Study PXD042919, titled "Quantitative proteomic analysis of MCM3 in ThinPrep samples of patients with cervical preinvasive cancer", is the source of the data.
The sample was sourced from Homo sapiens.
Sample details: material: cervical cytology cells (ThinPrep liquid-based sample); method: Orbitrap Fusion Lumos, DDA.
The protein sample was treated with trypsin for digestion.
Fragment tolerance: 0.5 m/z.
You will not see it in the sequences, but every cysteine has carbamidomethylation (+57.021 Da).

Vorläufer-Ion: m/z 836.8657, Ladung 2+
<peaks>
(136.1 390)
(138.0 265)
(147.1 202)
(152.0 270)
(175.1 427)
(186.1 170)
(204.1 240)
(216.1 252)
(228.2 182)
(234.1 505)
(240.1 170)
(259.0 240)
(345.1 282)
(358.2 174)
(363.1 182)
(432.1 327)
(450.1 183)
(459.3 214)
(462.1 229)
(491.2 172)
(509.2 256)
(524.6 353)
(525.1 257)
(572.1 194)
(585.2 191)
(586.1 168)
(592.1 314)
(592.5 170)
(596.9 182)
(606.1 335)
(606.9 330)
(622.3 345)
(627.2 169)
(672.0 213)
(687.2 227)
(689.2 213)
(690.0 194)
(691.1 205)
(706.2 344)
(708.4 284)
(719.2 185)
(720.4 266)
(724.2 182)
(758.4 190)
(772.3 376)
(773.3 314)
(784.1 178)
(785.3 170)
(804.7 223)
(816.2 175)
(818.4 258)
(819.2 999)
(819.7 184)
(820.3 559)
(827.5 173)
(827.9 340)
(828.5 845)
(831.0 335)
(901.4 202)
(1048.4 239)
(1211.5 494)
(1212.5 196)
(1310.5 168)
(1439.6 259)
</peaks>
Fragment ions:
- y_1 +K, 147.1
- y_2 +S, 234.1
- y_3 +E, 363.1
- y_4 +V, 462.1
- b_4, 572.1
- b_5 +D, 687.2
- b_6 +E, 816.2
- b_7^2+ +T, 459.3
- b_8 +M, 1048.4
- b_8^2+, 524.6
- b_9 +Y, 1211.5
- b_10 +V, 1310.5
- b_11 +E, 1439.6
- b_11^2+, 720.4
- y_2-H2O, 216.1
- y_3-H2O, 345.1
- prec-H2O^2+, 827.9
- Imm-Y, 136.1
- b_9 13C, 1212.5
ID: HYRDDETMYVESK 0.99
PTMs: none; Bonds covered: 9 of 12; Specificity: one end was not made by the enzyme; Residues the ladder does not order: H1-D4